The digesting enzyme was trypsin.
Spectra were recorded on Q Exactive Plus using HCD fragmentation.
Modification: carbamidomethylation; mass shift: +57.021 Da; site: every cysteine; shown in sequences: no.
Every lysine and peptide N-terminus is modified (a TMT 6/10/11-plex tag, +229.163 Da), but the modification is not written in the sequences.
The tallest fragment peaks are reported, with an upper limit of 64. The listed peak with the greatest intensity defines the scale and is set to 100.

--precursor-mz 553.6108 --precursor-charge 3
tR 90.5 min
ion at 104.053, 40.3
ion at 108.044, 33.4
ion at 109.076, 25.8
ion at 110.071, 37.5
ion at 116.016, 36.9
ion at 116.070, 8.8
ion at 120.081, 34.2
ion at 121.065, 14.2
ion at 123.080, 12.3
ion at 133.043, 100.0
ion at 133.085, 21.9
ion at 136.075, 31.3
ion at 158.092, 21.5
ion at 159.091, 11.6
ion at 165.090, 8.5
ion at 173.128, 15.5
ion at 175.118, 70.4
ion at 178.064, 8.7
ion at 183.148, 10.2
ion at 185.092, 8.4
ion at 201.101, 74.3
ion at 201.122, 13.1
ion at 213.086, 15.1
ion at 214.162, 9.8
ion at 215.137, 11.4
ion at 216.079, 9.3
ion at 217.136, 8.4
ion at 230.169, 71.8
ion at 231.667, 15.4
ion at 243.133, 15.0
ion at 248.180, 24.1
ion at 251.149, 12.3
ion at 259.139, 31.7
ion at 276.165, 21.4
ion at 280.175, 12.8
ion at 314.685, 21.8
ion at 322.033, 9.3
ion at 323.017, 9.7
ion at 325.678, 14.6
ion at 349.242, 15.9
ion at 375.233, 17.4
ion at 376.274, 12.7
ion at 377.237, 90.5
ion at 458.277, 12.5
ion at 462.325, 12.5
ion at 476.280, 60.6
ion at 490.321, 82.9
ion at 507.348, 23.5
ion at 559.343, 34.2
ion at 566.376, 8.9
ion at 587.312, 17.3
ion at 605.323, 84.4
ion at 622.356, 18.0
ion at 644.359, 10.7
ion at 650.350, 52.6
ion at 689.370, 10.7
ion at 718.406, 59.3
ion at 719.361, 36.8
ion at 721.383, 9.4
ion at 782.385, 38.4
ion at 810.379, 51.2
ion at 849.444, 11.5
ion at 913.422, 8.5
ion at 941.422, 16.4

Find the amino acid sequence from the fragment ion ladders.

Precursor m/z 553.6108 at 3+ works out to 1657.811 Da neutral mass.

The y series goes from the C-terminus, and its starting value is water plus a proton (19.018):
y1 175.118: +156.100 = R
y2 276.165: +101.047 = T
y3 375.233: +99.068 = V
y4 476.280: +101.047 = T
y5 605.323: +129.043 = E
y6 718.406: +113.083 = L/I
y7 849.444: +131.038 = M
Spacing between the final y ion and MH+: 809.37 = an unassigned stretch

b ions: N-terminus first, starting mass one proton (1.007):
b1 377.237: +376.230 = F with the terminal +229.16
b2 490.321: +113.084 = L/I
b3 650.350: +160.029 = C(+57.02)
b4 810.379: +160.029 = C(+57.02)
b5 941.422: +131.043 = M

The spectrum matches FLCCMLETVTR, whose calculated mass is 1657.819 Da. Caveat: nothing in these steps tells L from I.

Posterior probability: 99%
Fragment matches: 133.043: imm. C(cam) | 377.237: b1 | 605.323: y5 | 490.321: b2 | 230.169: cleaved tag | 175.118: y1 | 476.280: y4 | 718.406: y6 | 650.350: b3 | 810.379: b4 | 104.053: imm. M | 782.385: a4 | 120.081: imm. F | 259.139: y2-NH3 | 158.092: y1-NH3 | 276.165: y2 | 622.356: a3 | 375.233: y3 | 587.312: y5-H2O | 941.422: b5 | 349.242: a1 | 173.128: internal TV-CO | 243.133: internal LE | 201.122: internal TV | 462.325: a2 | 849.444: y7 | 215.137: internal LE-CO | 913.422: a5